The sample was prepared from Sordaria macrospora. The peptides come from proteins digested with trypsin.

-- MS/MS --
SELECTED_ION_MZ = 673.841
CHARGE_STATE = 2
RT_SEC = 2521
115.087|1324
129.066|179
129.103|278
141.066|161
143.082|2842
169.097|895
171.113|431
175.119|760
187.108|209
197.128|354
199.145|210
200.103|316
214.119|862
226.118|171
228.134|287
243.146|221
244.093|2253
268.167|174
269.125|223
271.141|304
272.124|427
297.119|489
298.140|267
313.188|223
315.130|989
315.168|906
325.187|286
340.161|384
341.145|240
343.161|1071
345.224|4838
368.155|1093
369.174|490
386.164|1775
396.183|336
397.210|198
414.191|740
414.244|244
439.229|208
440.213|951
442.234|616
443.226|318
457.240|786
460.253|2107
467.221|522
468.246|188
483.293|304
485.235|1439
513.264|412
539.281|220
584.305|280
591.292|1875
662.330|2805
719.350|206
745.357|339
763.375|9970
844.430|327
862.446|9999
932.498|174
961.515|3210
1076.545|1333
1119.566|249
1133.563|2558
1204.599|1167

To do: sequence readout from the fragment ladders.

The 2+ precursor at m/z 673.841 corresponds to a neutral mass of 1345.667 Da.

In the y series, reading runs from the C-terminus and begins at water plus a proton (19.018):
y1 175.119: +156.101 = R
y3 345.224: +170.105 = a gap that fits A + V, or G + L/I (order open)
y4 460.253: +115.029 = tentatively D
y5 591.292: +131.039 = M
y6 662.330: +71.038 = A
y7 763.375: +101.045 = T
y8 862.446: +99.071 = V
y9 961.515: +99.069 = V
y10 1076.545: +115.030 = D
y11 1133.563: +57.018 = G
y12 1204.599: +71.036 = A
MH+ minus the last y ion: 142.08 = tentatively A + A

Series: b; read from: N-terminus; start: a proton (1.007):
b2 143.082: +142.075 = tentatively A + A
b3 214.119: +71.037 = A
b4 271.141: +57.022 = G
b5 386.164: +115.023 = D
b6 485.235: +99.071 = V
b7 584.305: +99.070 = V

Sequence with mass gaps: <142.075>AGDVVTAM<115.029><170.105>R.

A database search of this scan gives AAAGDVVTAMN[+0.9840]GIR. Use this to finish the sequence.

142.075: AA, 142.074 by calculation
115.029: N[+0.9840], 115.027 by calculation
170.105: GI, 170.106 by calculation
The peptide's calculated mass is 1345.666 Da.

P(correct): 0.99
Labelled peaks:
| m/z | ion |
|---|---|
| 115.09 | a(2) |
| 129.07 | internal AG |
| 143.08 | b(2) |
| 171.11 | internal GI |
| 175.12 | y(1) |
| 199.15 | internal VV |
| 200.10 | internal AAG |
| 214.12 | b(3) |
| 243.15 | a(4) |
| 244.09 | internal AGD |
| 271.14 | b(4) |
| 272.12 | internal GDV |
| 315.13 | internal AAGD |
| 343.16 | internal AGDV |
| 345.22 | y(3) |
| 368.16 | b(5)-H2O |
| 386.16 | b(5) |
| 443.23 | y(4)-NH3 |
| 457.24 | a(6) |
| 460.25 | y(4) |
| 467.22 | b(6)-H2O |
| 485.24 | b(6) |
| 584.31 | b(7) |
| 591.29 | y(5) |
| 662.33 | y(6) |
| 763.38 | y(7) |
| 844.43 | y(8)-H2O |
| 862.45 | y(8) |
| 961.52 | y(9) |
| 1076.55 | y(10) |
| 1133.56 | y(11) |
| 1204.60 | y(12) |